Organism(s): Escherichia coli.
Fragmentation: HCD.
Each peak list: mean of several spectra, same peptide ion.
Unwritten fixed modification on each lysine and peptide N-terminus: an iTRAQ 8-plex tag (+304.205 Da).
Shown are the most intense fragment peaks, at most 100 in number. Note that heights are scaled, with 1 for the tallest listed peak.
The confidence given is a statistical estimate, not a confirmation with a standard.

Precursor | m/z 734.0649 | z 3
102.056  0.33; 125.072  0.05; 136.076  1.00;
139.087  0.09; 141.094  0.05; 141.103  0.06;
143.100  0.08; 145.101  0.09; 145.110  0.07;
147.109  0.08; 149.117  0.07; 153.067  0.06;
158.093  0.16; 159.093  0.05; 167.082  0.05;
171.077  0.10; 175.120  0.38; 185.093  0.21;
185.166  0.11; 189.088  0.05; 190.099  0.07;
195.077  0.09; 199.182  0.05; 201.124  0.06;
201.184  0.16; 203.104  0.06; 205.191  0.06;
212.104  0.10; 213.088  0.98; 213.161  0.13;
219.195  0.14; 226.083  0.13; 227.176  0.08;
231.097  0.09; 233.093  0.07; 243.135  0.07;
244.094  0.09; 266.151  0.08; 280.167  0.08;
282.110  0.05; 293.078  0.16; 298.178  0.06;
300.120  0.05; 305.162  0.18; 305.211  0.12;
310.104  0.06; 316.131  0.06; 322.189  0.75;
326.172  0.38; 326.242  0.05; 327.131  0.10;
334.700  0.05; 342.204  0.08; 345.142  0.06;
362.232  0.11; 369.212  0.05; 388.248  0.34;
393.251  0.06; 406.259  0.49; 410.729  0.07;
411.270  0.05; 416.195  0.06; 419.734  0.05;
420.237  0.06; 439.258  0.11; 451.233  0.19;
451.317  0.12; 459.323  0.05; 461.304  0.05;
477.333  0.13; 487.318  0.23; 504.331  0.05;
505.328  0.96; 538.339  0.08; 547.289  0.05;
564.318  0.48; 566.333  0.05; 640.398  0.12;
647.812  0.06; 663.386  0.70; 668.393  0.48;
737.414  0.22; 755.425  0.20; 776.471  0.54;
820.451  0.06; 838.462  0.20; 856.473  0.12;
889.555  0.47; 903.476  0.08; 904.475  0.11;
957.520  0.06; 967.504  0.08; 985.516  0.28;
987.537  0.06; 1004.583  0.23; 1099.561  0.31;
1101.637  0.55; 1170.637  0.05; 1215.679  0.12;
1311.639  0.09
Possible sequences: {"TVYSTENPDLLVLEFR": "very high"}
Modified residues: only the fixed ones
Monoisotopic mass: 2199.1730 Da
Explained intensity: 78%
Bonds covered: 15 of 15
Interpreted peaks:
136.076	Y immonium
213.088	PD internal
505.328	b2
322.189	y2
663.386	y5
1101.637	y9
776.471	y6
406.259	b1
668.393	b3
564.318	y4
889.555	y7
175.120	y1
326.172	PDL internal
102.056	E immonium
1099.561	b7
985.516	b6
1004.583	y8
487.318	b2-H2O
737.414	b4-H2O
185.093	PD-CO internal
755.425	b4
838.462	b5-H2O
451.233	y3
305.162	y2-NH3
158.093	y1-NH3
477.333	a2
226.083	EN-H2O internal
213.161	LV internal
640.398	a3
305.211	intact tag
856.473	b5
1215.679	y10
439.258	PDLL internal
185.166	LV-CO internal
171.077	ST-H2O internal
212.104	NP internal
327.131	NPD internal
1311.639	b9
244.094	EN internal
231.097	TE internal
967.504	b6-H2O
227.176	LL internal
342.204	DLL internal
243.135	LE internal
345.142	TEN internal
203.104	TE-CO internal
957.520	a6
547.289	y4-NH3
199.182	LL-CO internal
326.242	LLV internal
189.088	ST internal